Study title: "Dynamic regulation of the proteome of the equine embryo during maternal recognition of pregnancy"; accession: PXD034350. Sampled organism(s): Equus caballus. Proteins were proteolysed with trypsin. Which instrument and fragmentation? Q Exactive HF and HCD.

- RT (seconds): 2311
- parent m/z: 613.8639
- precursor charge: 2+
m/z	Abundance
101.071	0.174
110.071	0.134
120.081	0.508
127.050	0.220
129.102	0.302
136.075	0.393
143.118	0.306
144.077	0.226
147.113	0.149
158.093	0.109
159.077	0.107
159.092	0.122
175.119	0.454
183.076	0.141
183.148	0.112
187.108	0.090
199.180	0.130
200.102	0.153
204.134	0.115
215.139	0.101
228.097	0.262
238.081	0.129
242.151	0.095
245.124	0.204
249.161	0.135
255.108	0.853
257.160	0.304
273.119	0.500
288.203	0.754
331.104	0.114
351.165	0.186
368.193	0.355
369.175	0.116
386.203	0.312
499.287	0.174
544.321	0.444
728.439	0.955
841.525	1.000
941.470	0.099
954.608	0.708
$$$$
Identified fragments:
ion	m/z
y8	841.53
y7	728.44
b2-H2O	255.11
y9	954.61
b2	273.12
y1	175.12
y5	544.32
b3-H2O	368.19
b3	386.20
a1	144.08
a2	245.12
imm(Q)	101.07
b4	499.29
internal QA	200.10
b3-NH3	369.18
y1-NH3	158.09
internal TL	215.14
internal LQ	242.15
Leading candidate: (cam)-NTLLIAGLQAR - leaning, 65%
Neutral mass: 1225.713 Da